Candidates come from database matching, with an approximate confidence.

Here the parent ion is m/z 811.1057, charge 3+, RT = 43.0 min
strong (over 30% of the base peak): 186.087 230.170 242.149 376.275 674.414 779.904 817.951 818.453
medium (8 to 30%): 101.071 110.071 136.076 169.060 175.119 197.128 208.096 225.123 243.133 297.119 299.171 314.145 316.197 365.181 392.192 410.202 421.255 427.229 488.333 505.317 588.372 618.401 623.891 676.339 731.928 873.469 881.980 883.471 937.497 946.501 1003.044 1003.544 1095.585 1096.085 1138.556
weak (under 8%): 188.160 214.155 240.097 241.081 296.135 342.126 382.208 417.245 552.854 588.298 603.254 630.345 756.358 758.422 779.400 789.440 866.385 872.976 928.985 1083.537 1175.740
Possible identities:
- LQGQLEQGDDTAAEK(tmt)LEK(tmt): 99%
Modified residues: a TMT 6/10/11-plex tag on K15 and a TMT 6/10/11-plex tag on K18 | Molecular formula: C98[13C]8H177N25[15N]2O37 | Precursor error: -2.3 ppm | Explained intensity: 64% | Backbone bonds with an ion: 16 of 17 | Protein: ATP-binding cassette sub-family F member 1 (Abcf1, Q6P542) | Location: 389-406 | Order not fixed by the main ion series: L1-Q2
Peaks accounted for:
y1: 376.28
y2: 505.32
y3: 618.40
y4++: 488.33
y5++: 552.85
y6: 1175.74
y6++: 588.37
y7++: 623.89
y8++: 674.41
y9++: 731.93
y10++: 789.44
y11++: 817.95
y12++: 881.98
y13++: 946.50
y14++: 1003.04
y16++: 1095.59
b2: 242.15
b3: 299.17
b4: 427.23
y12-H2O++: 872.98
y12-NH3++: 873.47
y13-H2O++: 937.50
b2-NH3: 225.12
b4-NH3: 410.20
b7-H2O: 779.40
a2: 214.16
QG internal: 186.09
LE internal: 243.13
QGQ internal: 314.15
Q immonium: 101.07
tag ion: 230.17
y11++ iso1: 818.45
y14++ iso1: 1003.54
y16++ iso1: 1096.09

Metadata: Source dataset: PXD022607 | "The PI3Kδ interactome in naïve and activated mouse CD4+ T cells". The material is from Mus musculus. Sample conditions: material: CD4+ T cell blasts; extract: streptavidin affinity purification; mixed: p110δ-AviTag vs control pull-down, unstimulated vs TCR-stimulated. Digestion was done with trypsin. Measured on Q Exactive Plus (HCD).